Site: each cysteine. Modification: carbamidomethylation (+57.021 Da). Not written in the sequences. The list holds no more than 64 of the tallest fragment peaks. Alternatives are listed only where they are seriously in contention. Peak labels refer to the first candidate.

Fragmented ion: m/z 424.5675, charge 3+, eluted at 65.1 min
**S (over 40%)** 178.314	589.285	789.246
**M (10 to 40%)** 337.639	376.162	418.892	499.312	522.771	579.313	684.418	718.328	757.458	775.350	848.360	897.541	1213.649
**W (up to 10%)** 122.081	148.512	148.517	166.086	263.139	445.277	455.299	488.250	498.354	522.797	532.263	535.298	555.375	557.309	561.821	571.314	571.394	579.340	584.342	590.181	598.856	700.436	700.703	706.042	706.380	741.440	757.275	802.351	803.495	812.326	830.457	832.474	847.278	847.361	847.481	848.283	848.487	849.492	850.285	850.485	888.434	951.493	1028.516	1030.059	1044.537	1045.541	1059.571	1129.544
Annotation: 376.162 c3, 418.892 parent-NH3(3+), 498.354 z4, 522.771 c9(2+), 532.263 c4, 535.298 z10(2+), 555.375 z5, 571.394 y5, 579.313 c10(2+), 589.285 c5, 684.418 z6, 700.436 y6, 718.328 c6, 741.440 z7, 757.458 y7, 775.350 c7, 888.434 c8, 897.541 z8, 1044.537 c9, 1045.541 c9 isotope
Best match: WDGRGEGLRLL 99%
Modified residues: none | Elemental formula: C56H90N18O16 | Cleavages seen: 9 of 10 | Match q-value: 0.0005 | Protein: Inter-alpha-trypsin inhibitor heavy chain H4 (ITIH4, Q14624) | Taxon: Homo sapiens | Observed mass: 1270.681 Da

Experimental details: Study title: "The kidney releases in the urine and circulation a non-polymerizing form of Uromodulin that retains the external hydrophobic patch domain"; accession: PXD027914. Sample organism: Homo sapiens. Recorded for this sample: method: Orbitrap Fusion Lumos, chymotrypsin digest, EThcD. The protein sample was treated with chymotrypsin for digestion. The experiment used EThcD for fragmentation.